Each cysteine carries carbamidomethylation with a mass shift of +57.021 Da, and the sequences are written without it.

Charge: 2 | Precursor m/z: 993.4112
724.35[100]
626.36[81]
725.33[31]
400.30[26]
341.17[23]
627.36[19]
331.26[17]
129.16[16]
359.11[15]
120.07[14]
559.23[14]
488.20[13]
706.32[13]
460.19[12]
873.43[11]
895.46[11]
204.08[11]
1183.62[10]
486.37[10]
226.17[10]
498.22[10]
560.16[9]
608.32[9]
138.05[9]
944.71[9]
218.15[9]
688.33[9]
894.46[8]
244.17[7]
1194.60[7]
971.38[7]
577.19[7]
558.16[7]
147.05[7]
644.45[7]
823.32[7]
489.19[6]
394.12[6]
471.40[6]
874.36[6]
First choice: ENDFAQSGQDAVPES[Phospho]PSK, 98%
Intensity explained: 74%
Bond coverage: 10 of 17
Organism: Homo sapiens
Fragment assignments:
147.05	y1
331.26	y3
498.22	y4
724.35	y6
823.32	y7
894.46	y8
1194.60	y11
244.17	b2
359.11	b3
577.19	b5
129.16	y1-H2O
400.30	y4-H3PO4
626.36	y6-H3PO4
706.32	y6-H2O
1183.62	y12-H3PO4
226.17	b2-H2O
341.17	b3-H2O
488.20	b4-H2O
559.23	b5-H2O
688.33	b6-NH3
944.71	parent-H3PO4++
120.07	imm. F
725.33	y6 isotope

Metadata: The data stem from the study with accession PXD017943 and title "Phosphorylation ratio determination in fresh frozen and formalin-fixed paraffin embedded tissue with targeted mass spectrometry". Material from Homo sapiens was analysed. Sample conditions: material: fresh frozen brain tissue; clinical group: normal brain. Which instrument? Orbitrap Fusion Lumos. Expect fragment mass errors of up to 0.5 m/z.